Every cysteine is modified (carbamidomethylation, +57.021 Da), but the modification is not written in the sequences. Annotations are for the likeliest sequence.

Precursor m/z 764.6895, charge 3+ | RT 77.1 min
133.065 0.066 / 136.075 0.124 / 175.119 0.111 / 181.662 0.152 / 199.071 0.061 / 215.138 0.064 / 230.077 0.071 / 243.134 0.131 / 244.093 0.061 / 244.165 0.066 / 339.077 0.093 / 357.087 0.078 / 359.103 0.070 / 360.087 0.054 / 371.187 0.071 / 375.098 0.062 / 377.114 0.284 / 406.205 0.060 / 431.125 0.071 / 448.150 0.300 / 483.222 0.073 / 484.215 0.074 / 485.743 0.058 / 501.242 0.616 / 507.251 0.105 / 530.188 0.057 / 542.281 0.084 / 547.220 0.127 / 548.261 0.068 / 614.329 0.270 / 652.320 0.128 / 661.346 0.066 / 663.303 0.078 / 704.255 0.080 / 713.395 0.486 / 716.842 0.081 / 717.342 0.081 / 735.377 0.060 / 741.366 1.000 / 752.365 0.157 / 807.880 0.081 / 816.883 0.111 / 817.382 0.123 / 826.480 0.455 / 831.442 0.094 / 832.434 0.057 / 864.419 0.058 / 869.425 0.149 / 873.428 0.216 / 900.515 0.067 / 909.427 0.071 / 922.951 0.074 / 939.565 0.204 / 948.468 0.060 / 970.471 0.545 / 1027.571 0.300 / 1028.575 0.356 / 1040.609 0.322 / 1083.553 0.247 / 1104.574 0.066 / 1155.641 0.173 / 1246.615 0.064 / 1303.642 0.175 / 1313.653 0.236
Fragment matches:
175.119  y1
406.205  y4
507.251  y5
741.366  y7
371.187  y7++
869.425  y8
970.471  y9
485.743  y9++
1083.553  y10
542.281  y10++
1246.615  y11
1303.642  y12
652.320  y12++
716.842  y13++
752.365  y14++
816.883  y15++
873.428  y16++
230.077  b2
377.114  b3
448.150  b4
547.220  b5
807.880  y15-H2O++
864.419  y16-H2O++
359.103  b3-H2O
360.087  b3-NH3
431.125  b4-NH3
483.222  b5-CH4SO
530.188  b5-NH3
215.138  internal IT
243.134  internal LE
136.075  Y immonium
717.342  y13++ 13C
817.382  y15++ 13C
Putative IDs:
#1 NDM[+15.9949]AVLEAEGYITQPHTSSGR	high
PTMs: oxidation on M3
Molecular formula: C95H150N28O36S
Calculated monoisotopic mass: 2291.0488 Da
Precursor mass error: -0.9 ppm
Bond coverage: 16 of 20
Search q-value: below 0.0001
Protein match: Heat-inducible transcription repressor HrcA (hrcA, P9WMK3)
Taxon: Mycobacterium tuberculosis
Order not shown by the fragments: N1-D2, P15-H16, S18-G20

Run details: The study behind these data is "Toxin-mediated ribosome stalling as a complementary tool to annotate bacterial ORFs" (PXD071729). Sample: Mycobacterium tuberculosis H37Rv. Peptides were generated by digestion with trypsin. Measured on Orbitrap Eclipse.